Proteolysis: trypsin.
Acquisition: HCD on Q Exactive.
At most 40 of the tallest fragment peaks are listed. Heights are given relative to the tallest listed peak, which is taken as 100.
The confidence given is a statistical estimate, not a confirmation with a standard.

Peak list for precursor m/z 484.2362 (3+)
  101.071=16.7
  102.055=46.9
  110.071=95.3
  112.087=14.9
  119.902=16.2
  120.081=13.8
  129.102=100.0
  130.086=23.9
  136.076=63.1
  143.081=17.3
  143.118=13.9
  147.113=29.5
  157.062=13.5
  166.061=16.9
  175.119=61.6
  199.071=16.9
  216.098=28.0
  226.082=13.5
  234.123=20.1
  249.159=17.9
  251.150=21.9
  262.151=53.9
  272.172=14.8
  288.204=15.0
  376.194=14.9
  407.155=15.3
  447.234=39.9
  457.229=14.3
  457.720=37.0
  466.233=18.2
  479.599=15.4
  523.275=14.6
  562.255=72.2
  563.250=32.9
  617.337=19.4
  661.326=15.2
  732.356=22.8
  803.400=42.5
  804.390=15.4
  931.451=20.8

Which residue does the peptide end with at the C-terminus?
Arginine, written R.

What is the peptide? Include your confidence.
NEYLQADEANKR [firm, 99%]

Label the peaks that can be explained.
101.07 is immonium Q | 102.06 is immonium E | 112.09 is immonium R-NH3 | 136.08 is immonium Y | 175.12 is y1 | 216.10 is a2 | 226.08 is b2-H2O | 407.16 is b3 | 457.23 is y8-H2O++ | 457.72 is y8-NH3++ | 466.23 is y8++ | 617.34 is y5 | 732.36 is y6 | 803.40 is y7 | 931.45 is y8